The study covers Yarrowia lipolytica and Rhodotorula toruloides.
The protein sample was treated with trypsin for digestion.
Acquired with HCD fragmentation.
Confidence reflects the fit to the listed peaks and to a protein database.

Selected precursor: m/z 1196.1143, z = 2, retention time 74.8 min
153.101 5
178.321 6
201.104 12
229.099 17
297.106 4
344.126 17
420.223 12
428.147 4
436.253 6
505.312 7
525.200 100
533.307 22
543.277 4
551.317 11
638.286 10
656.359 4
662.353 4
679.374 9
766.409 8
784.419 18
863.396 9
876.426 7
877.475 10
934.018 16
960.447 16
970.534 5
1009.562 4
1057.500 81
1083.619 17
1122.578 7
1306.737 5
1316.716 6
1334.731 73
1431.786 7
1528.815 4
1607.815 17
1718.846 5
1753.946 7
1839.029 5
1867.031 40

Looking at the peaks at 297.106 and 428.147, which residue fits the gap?
The gap amounts to 131.041; the matching residue is methionine (M) at residue mass 131.040.

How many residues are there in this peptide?
It has 22 residues.

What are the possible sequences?
LVGDGTIQPKPEVPPPQIPMDY
Reliability: 99%

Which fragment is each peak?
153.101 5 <n/a>
178.321 6 <n/a>
201.104 12 <internal-PM-CO>
229.099 17 <internal-PM>
297.106 4 <y2>
344.126 17 <internal-PMD>
420.223 12 <internal-PPPQ>
428.147 4 <y3>
436.253 6 <internal-PPQI>
505.312 7 <n/a>
525.200 100 <y4>
533.307 22 <internal-PPPQI>
543.277 4 <b6>
551.317 11 <internal-PKPEV>
638.286 10 <y5>
656.359 4 <b7>
662.353 4 <n/a>
679.374 9 <n/a>
766.409 8 <b8-H2O>
784.419 18 <b8>
863.396 9 <y7>
876.426 7 <n/a>
877.475 10 <b17 2+>
934.018 16 <b18 2+>
960.447 16 <y8>
970.534 5 <n/a>
1009.562 4 <b10>
1057.500 81 <y9>
1083.619 17 <n/a>
1122.578 7 <n/a>
1306.737 5 <a13>
1316.716 6 <b13-H2O>
1334.731 73 <b13>
1431.786 7 <b14>
1528.815 4 <n/a>
1607.815 17 <y14>
1718.846 5 <y15-NH3>
1753.946 7 <b17>
1839.029 5 <a18>
1867.031 40 <b18>